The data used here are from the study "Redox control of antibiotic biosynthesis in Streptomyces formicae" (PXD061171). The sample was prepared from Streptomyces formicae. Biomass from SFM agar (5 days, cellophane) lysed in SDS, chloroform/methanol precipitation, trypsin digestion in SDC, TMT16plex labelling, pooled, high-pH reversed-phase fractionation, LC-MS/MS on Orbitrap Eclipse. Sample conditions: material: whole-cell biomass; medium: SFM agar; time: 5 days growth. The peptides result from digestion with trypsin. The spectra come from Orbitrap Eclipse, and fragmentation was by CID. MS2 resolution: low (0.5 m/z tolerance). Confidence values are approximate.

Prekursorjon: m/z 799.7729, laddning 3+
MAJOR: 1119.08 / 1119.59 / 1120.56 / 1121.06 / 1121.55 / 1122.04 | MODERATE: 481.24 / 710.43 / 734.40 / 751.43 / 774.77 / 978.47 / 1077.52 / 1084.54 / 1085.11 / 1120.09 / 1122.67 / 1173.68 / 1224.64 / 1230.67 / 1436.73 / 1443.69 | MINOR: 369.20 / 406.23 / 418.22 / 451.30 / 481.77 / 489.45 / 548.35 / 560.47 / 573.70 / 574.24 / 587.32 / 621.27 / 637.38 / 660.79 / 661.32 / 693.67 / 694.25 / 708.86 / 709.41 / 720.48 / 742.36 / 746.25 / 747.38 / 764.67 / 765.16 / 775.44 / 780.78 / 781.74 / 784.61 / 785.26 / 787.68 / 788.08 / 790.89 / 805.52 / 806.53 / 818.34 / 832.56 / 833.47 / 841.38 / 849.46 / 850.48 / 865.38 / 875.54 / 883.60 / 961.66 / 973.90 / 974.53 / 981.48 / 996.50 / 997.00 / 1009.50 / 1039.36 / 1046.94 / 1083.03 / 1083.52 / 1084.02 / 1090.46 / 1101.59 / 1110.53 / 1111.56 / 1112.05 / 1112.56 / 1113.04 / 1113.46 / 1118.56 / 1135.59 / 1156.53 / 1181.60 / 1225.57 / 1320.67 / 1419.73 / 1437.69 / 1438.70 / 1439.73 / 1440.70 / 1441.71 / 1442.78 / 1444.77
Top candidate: (+304.21)-TTNVEEVFPDRAPWK(+304.21) (prob. 0.99)
Calculated mass: 2396.2985 Da | Mass error: -0.7 ppm | Explained intensity: 21% | Precursor neutral mass: 2396.297 Da | Order not shown by the fragments: T2-N3, P9-D10
Matched peaks:
* 451.30 = y1
* 637.38 = y2
* 734.40 = y3
* 805.52 = y4
* 961.66 = y5
* 481.24 = y5^2+
* 1173.68 = y7
* 1320.67 = y8
* 710.43 = y9^2+
* 774.77 = y10^2+
* 996.50 = y14^2+
* 406.23 = b1
* 621.27 = b3
* 720.48 = b4
* 849.46 = b5
* 978.47 = b6
* 1077.52 = b7
* 1224.64 = b8
* 1436.73 = b10
* 832.56 = b12^2+
* 806.53 = y4 isotope
* 850.48 = b5 isotope
* 1225.57 = b8 isotope
* 1437.69 = b10 isotope